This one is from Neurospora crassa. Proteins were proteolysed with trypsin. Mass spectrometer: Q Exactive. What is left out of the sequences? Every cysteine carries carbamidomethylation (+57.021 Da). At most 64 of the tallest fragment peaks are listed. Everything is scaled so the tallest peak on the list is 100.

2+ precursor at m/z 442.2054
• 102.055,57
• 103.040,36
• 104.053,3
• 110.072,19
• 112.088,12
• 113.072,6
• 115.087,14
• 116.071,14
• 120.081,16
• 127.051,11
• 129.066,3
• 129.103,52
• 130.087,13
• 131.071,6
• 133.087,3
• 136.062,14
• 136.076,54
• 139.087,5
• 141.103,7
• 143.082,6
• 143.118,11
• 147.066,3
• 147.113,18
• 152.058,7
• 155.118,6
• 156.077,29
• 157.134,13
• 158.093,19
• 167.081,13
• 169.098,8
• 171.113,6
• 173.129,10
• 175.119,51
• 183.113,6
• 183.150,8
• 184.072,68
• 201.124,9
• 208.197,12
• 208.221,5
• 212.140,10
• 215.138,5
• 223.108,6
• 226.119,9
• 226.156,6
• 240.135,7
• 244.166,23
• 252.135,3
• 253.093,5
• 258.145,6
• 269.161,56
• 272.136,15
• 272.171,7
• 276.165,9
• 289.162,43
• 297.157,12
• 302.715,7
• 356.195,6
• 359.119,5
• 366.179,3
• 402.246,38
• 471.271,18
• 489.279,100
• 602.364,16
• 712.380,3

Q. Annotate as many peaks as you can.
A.
- 489.28: y5
- 184.07: b3-H3PO4
- 175.12: y1
- 289.16: y3
- 402.25: y4
- 158.09: y1-NH3
- 471.27: y5-H2O
- 602.36: y6
- 272.14: y3-NH3
- 112.09: imm(R-NH3)
- 297.16: b4-H3PO4
- 127.05: b2-H3PO4
- 240.14: internal GLS-H2O
- 258.15: internal GLS

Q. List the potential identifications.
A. GS[Phospho]GLSLGGR (very strong)

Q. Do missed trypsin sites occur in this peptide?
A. None present.